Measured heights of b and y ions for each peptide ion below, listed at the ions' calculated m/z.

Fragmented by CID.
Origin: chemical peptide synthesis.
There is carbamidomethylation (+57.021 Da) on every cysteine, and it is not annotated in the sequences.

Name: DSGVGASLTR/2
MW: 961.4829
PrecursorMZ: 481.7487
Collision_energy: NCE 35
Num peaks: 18
175.119 3 y1
203.066 3 b2
260.088 9 b3
276.167 5 y2
359.156 38 b4
380.719 6 y8^2
389.251 5 y3
416.178 6 b5
424.235 1 y9^2
476.283 14 y4
487.215 1 b6
547.320 10 y5
574.247 2 b7
604.341 100 y6
687.331 3 b8
703.410 5 y7
760.431 8 y8
788.378 2 b9

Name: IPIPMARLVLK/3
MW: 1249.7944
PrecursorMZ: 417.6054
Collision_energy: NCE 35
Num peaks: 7
211.144 4 b2
324.228 1 b3
464.294 26 y8^2
496.310 1 b9^2
520.836 12 y9^2
569.362 100 y10^2
927.581 1 y8

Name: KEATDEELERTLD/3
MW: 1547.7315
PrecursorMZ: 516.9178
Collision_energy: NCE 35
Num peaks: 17
247.129 2 y2
348.177 1 y3
373.706 6 y6^2
402.175 5 b7^2
438.227 2 y7^2
458.717 8 b8^2
502.748 1 y8^2
504.278 7 y4
523.238 2 b9^2
601.288 5 b10^2
633.320 14 y5
651.812 23 b11^2
674.299 2 b6
708.354 100 b12^2
710.826 3 y12^2
746.404 4 y6
803.342 6 b7

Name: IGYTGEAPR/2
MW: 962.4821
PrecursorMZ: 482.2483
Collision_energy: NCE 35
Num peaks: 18
171.113 9 b2
175.119 3 y1
265.140 9 y5^2
272.172 19 y2
334.176 22 b3
343.209 27 y3
397.196 60 y7^2
425.706 3 y8^2
435.224 31 b4
472.251 31 y4
492.245 3 b5
529.273 100 y5
621.288 9 b6
630.321 84 y6
692.325 8 b7
789.378 1 b8
793.384 39 y7
850.405 43 y8

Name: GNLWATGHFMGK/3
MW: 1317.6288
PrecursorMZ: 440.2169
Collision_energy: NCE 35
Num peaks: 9
172.072 11 b2
285.156 10 b3
338.665 4 y6^2
389.189 10 y7^2
424.708 93 y8^2
471.235 4 b4
517.747 100 y9^2
542.272 1 b5
574.289 76 y10^2

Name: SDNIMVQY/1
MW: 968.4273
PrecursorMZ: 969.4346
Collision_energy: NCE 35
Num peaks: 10
310.140 2 y2
317.109 2 b3
409.208 5 y3
430.193 9 b4
540.249 10 y4
561.234 27 b5
653.333 2 y5
660.302 100 b6
767.376 2 y6
788.361 69 b7

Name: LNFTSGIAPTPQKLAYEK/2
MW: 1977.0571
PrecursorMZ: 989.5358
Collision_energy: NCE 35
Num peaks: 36
375.203 1 b3
439.219 6 y3
476.250 2 b4
510.256 6 y4
539.301 1 y9^2
587.827 2 y10^2
620.304 3 b6
623.340 8 y5
708.398 3 y13^2
733.388 7 b7
734.912 2 b14^2
751.435 10 y6
770.430 2 b15^2
802.438 9 y15^2
804.425 7 b8
875.972 18 y16^2
879.493 1 y7
901.478 1 b9
916.483 4 b17^2
932.994 4 y17^2
976.546 18 y8
1002.525 2 b10
1077.594 4 y9
1099.578 5 b11
1174.647 100 y10
1227.637 6 b12
1245.684 82 y11
1355.732 1 b13
1358.768 7 y12
1415.789 14 y13
1468.816 10 b14
1502.821 11 y14
1539.853 13 b15
1603.869 3 y15
1702.916 8 b16
1831.959 2 b17

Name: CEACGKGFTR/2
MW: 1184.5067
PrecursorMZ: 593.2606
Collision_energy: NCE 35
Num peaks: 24
175.119 4 y1
276.167 11 y2
290.081 35 b2
304.679 1 y5^2
353.636 1 b6^2
361.118 51 b3
382.147 1 b7^2
413.205 12 y7^2
423.235 10 y3
448.724 92 y8^2
480.257 100 y4
506.205 2 b9^2
513.245 14 y9^2
521.148 18 b4
578.170 13 b5
608.352 13 y5
665.373 74 y6
706.265 10 b6
763.286 4 b7
825.404 60 y7
896.441 88 y8
910.355 8 b8
1011.402 6 b9
1025.483 2 y9

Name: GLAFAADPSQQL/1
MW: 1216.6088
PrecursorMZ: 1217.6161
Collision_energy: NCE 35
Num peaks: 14
460.255 1 b5
475.251 1 y4
531.293 2 b6
572.304 100 y5
646.320 9 b7
687.331 27 y6
743.372 2 b8
758.368 12 y7
829.405 16 y8
830.404 11 b9
958.463 51 b10
976.473 27 y9
1047.510 18 y10
1086.521 93 b11

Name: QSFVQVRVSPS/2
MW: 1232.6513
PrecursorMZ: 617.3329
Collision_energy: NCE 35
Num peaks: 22
203.103 62 y2
216.098 6 b2
290.135 19 y3
363.166 12 b3
389.203 3 y4
436.253 3 y8^2
462.235 12 b4
472.769 6 b8^2
509.788 3 y9^2
516.285 22 b9^2
545.304 69 y5
553.304 12 y10^2
564.812 31 b10^2
590.293 9 b5
644.373 53 y6
689.362 12 b6
772.431 66 y7
845.463 12 b7
871.500 31 y8
944.531 28 b8
1018.568 22 y9
1031.563 100 b9

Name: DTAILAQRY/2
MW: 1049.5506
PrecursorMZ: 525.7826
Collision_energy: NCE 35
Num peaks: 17
182.081 10 y1
217.082 4 b2
288.119 23 b3
338.182 16 y2
382.227 2 y6^2
401.203 56 b4
417.745 6 y7^2
435.246 69 b8^2
466.241 35 y3
514.287 50 b5
537.278 79 y4
585.324 26 b6
650.362 100 y5
713.383 9 b7
763.446 18 y6
834.483 10 y7
869.484 31 b8